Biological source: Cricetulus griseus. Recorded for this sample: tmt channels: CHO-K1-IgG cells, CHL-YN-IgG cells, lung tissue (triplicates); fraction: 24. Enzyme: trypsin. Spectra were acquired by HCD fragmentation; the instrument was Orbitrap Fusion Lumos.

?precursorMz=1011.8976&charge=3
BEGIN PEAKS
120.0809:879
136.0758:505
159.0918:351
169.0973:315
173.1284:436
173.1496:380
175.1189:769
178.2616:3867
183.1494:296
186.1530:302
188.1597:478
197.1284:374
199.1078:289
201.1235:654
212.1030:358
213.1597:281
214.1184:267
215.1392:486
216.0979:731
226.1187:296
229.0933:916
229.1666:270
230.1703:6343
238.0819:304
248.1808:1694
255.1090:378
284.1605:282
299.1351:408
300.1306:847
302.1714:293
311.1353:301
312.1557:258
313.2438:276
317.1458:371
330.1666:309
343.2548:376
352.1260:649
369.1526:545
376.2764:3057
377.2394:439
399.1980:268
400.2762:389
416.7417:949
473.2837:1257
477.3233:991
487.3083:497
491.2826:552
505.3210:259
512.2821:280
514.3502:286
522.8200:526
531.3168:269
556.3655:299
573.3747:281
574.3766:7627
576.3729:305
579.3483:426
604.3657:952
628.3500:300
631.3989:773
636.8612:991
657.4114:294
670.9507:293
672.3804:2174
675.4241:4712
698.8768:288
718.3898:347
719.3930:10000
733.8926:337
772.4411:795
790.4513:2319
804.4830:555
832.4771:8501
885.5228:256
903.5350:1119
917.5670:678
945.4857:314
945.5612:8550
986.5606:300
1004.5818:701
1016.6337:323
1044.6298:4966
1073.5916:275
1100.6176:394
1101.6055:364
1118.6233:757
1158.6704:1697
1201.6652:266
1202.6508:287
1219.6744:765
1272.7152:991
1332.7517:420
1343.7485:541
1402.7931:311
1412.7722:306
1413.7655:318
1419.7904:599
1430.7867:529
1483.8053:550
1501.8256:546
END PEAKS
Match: [+229.1629]-FGGIDILVNNASAISLTNTLDTPTK[+229.1629]
Reliability: 99%
Modifications: a TMT 6/10/11-plex tag on the N-terminus and a TMT 6/10/11-plex tag on K25
Molecular formula: C129[13C]8H227N31[15N]2O43
Calculated monoisotopic mass: 3032.6800 Da
Measured neutral mass: 3032.671 Da
Explained peaks:
376.28	y(1) +K[+229.1629]
477.32	y(2) +T
574.38	y(3) +P
675.42	y(4) +T
790.45	y(5) +D
903.54	y(6) +L
1004.58	y(7) +T
1118.62	y(8) +N
1219.67	y(9) +T
1332.75	y(10) +L
1419.79	y(11) +S
1101.61	y(19)++
377.24	b(1) +[+229.1629]-F
491.28	b(3) +GG
604.37	b(4) +I
719.39	b(5) +D
832.48	b(6) +I
945.56	b(7) +L
1044.63	b(8) +V
1158.67	b(9) +N
1272.72	b(10) +N
1343.75	b(11) +A
1430.79	b(12) +S
1501.83	b(13) +A
556.37	y(3)-H2O
657.41	y(4)-H2O
772.44	y(5)-H2O
885.52	y(6)-H2O
1100.62	y(8)-H2O
1201.67	y(9)-H2O
1202.65	y(9)-NH3
1412.77	b(12)-H2O
1413.77	b(12)-NH3
1483.81	b(13)-H2O
576.37	a(4)
804.48	a(6)
917.57	a(7)
1016.63	a(8)
1402.79	a(12)
173.13	int(IS-CO)
197.13	int(LT-H2O)
199.11	int(TP)
201.12	int(IS)
213.16	int(LV)
214.12	int(VN)
215.14	int(LT)
216.10	int(TN)
229.09	int(NN)
284.16	int(SLT-H2O)
299.14	int(TNT-H2O)
300.13	int(NNA)
302.17	int(SLT)
312.16	int(TLD-H2O)
317.15	int(TNT)
330.17	int(TLD)
399.20	int(VNNA)
120.08	immonium F
230.17	whole tag